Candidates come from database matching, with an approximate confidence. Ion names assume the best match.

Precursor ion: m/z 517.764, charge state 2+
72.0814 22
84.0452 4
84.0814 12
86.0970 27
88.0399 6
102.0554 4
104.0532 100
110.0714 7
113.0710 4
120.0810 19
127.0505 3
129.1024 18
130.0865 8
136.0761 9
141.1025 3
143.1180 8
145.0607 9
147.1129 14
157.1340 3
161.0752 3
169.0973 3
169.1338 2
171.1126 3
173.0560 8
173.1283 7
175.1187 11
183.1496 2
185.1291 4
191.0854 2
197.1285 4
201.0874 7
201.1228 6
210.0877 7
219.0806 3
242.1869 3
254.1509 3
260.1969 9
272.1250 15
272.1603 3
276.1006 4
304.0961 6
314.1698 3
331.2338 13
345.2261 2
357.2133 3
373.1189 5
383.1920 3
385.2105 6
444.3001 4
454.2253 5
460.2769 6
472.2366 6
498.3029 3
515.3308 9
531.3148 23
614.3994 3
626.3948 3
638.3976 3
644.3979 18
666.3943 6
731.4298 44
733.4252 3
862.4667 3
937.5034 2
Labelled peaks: 147.1129 y_1, 260.1969 y_2, 331.2338 y_3, 460.2769 y_4, 531.3148 y_5, 644.3979 y_6, 731.4298 y_7, 862.4667 y_8, 173.0560 b_2, 304.0961 b_3, 129.1024 y_1-H2O, 130.0865 y_1-NH3, 242.1869 y_2-H2O, 357.2133 y_7-H2O(2+), 373.1189 b_4-H2O, 88.0399 a_1, 145.0607 a_2, 276.1006 a_3, 157.1340 LA-CO internal, 173.1283 SL-CO internal, 185.1291 LA internal, 191.0854 MS-CO internal, 201.0874 AE internal, 201.1228 SL internal, 219.0806 MS internal, 254.1509 SLA-H2O internal, 272.1250 AEA internal, 272.1603 SLA internal, 314.1698 LAE internal, 385.2105 LAEA internal, 84.0452 imm E-H2O, 84.0814 imm K-NH3, 86.0970 imm L/I, 102.0554 imm E, 104.0532 imm M
Rank 1: DGMSLAEALK (almost certain, 99%)
PTMs: none
Chemical formula: C43H75N11O16S
Calculated mass: 1033.5114 Da
Intensity explained: 72%
Cleavages seen: 8 of 9
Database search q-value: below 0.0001
Protein match: Proteasome subunit alpha (prcA, A0ABY6I2K3)
Protein positions: 172-181
Measured neutral mass: 1033.513 Da
Probably mixed in: LRDLPAVGDVAVVAR/3 at m/z 517.64, with 175.1187 y_1, 345.2261 y_3, 498.3029 b_4, 515.3308 y_5, 614.3994 y_6, 666.3943 b_6

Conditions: The sample derives from Streptomyces peucetius subsp. caesius. Enzyme: trypsin. How were the spectra acquired? On Q Exactive HF, using HCD.